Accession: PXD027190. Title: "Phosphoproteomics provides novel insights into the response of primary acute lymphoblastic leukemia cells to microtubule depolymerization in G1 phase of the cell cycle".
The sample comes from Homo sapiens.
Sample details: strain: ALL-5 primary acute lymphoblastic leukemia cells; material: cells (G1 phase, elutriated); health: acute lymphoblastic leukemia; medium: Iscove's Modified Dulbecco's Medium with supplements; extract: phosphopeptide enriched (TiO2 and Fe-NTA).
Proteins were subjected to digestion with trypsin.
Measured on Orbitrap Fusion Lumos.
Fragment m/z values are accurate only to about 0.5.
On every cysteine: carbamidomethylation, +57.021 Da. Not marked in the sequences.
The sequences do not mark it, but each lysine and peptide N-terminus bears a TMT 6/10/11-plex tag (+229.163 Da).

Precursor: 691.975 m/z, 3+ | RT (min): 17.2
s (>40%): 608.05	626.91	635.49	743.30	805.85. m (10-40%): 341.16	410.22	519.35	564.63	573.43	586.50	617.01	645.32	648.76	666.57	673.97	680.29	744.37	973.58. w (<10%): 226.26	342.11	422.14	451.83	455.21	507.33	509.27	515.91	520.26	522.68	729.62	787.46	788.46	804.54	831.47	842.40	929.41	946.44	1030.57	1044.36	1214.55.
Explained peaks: 451.83 b7^2; 515.91 b8^2; 519.35 y4; 520.26 y4 isotope; 522.68 y9^2; 564.63 b9-18^2; 573.43 b9^2; 586.50 y11-98^2 or b4-18; 608.05 b10-18^2; 617.01 b10^2; 635.49 y11^2; 645.32 y6-98; 666.57 b11^2; 729.62 b13-98^2; 743.30 y6; 787.46 b6-18; 831.47 y8-98; 842.40 y7; 929.41 y8; 946.44 y9-98; 1030.57 b8; 1044.36 y9; 1214.55 b10-18
Peptide: TSSVSNPQDSVGS(+79.97)PCSR, 98%
PTMs: phosphorylation on S13; Chemical formula: C76[13C]4H134N24[15N]O35PS; Calculated mass: 2072.9037 Da; Matched intensity: 59%; Bonds covered: 7 of 16; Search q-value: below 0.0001